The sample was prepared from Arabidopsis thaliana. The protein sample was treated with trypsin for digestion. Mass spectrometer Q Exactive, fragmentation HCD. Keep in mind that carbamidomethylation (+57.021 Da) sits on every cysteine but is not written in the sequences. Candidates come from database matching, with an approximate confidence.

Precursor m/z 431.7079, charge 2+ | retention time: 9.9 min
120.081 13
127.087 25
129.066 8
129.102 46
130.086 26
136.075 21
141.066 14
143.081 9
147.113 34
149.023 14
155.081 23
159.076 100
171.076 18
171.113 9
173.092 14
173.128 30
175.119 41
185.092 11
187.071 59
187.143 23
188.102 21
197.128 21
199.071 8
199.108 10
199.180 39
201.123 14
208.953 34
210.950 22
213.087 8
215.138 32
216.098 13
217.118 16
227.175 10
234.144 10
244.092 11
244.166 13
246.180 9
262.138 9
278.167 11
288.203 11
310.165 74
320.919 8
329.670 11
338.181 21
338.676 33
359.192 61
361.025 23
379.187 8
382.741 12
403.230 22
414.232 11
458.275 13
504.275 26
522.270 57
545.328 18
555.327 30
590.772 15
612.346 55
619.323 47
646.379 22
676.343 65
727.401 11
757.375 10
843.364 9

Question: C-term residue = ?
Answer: Arginine, written R.

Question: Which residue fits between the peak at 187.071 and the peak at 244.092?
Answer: Gap of 57.021 observed, consistent with residue mass 57.021 for glycine (G).

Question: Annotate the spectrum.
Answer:
- 175.119: y1 +R
- 288.203: y2 +I
- 522.270: y4 +SM[Oxidation]
- 619.323: y5 +P
- 310.165: y5 2+
- 676.343: y6 +G
- 338.676: y6 2+
- 187.071: b2 +DA
- 244.092: b3 +G
- 458.275: y4-CH4SO
- 555.327: y5-CH4SO
- 278.167: y5-CH4SO 2+
- 612.346: y6-CH4SO
- 329.670: y6-H2O 2+
- 159.076: a2
- 216.098: a3

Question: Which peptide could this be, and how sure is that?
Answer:
- DAGPSM[Oxidation]IR (confidence 98%)

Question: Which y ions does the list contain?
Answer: y1, y2, y4, y5 and y6.

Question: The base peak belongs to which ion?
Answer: m/z 159.076 corresponds to a2, i.e. the first 2 residues (DA), charge 1+, minus CO.